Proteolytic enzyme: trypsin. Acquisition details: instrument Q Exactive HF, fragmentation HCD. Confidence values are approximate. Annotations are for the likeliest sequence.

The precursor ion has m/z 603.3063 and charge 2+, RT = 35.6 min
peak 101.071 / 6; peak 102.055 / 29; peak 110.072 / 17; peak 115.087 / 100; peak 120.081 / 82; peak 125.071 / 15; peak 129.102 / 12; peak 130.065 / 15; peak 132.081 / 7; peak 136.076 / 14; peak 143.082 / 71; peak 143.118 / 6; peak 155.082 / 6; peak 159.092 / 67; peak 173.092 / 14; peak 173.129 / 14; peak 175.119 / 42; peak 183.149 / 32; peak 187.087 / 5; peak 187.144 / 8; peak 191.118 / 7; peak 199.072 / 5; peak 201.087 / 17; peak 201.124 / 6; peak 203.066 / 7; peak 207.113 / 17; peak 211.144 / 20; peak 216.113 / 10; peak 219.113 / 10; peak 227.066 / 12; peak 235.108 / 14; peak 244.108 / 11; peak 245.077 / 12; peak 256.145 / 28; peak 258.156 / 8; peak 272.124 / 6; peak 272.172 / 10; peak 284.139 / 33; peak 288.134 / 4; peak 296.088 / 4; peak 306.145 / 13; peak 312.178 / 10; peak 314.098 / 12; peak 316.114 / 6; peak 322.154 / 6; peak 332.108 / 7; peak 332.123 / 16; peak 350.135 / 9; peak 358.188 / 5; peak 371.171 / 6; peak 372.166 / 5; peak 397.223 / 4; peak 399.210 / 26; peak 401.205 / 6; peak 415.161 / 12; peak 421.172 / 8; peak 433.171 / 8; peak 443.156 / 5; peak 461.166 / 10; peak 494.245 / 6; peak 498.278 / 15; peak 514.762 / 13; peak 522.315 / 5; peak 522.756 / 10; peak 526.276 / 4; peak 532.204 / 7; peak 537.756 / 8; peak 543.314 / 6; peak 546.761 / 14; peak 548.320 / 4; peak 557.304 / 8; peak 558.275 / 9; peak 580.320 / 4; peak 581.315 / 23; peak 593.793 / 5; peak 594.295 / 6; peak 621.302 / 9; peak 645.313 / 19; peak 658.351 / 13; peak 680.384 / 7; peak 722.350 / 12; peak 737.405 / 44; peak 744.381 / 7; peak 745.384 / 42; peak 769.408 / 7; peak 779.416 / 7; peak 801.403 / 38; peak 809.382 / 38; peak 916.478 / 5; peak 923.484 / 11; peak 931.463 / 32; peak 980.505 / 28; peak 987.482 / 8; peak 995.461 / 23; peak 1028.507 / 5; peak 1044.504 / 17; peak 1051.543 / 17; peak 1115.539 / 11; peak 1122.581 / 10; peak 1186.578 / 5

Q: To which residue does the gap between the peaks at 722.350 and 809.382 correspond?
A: Subtraction gives 87.032, which matches the residue mass of serine (S) (87.032).

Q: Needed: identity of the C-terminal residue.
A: Residue: arginine (R).

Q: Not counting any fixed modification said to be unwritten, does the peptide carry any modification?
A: Reportable modification: yes; deamidation on Q8 and oxidation on M9.

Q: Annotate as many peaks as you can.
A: 159.092 -> imm W, 175.119 -> y1, 183.149 -> a2, 211.144 -> b2, 258.156 -> y2-CH4SO, 322.154 -> y2, 371.171 -> int(PWS), 397.223 -> b3, 401.205 -> int(TGLQ[Deamidated]), 514.762 -> y9-CH4SO++, 537.756 -> y9-H2O++, 546.761 -> y9++, 557.304 -> y5-CH4SO, 594.295 -> precursor-H2O++, 621.302 -> y5, 658.351 -> y6-CH4SO, 722.350 -> y6, 737.405 -> b7-H2O, 745.384 -> y7-CH4SO, 809.382 -> y7, 931.463 -> y8-CH4SO, 995.461 -> y8

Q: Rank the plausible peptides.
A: LPWSTGLQ[Deamidated]M[Oxidation]R, probability 0.95

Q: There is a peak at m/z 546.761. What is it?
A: m/z 546.761 is assigned as y9++, that is, the last 9 residues (PWSTGLQMR), charge 2+.

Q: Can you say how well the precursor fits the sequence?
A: Calculated m/z 603.3028 implies an error of +5.8 ppm.

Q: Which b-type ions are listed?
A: b2 and b3.

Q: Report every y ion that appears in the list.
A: y1, y2, y5, y6, y7, y8 and y9.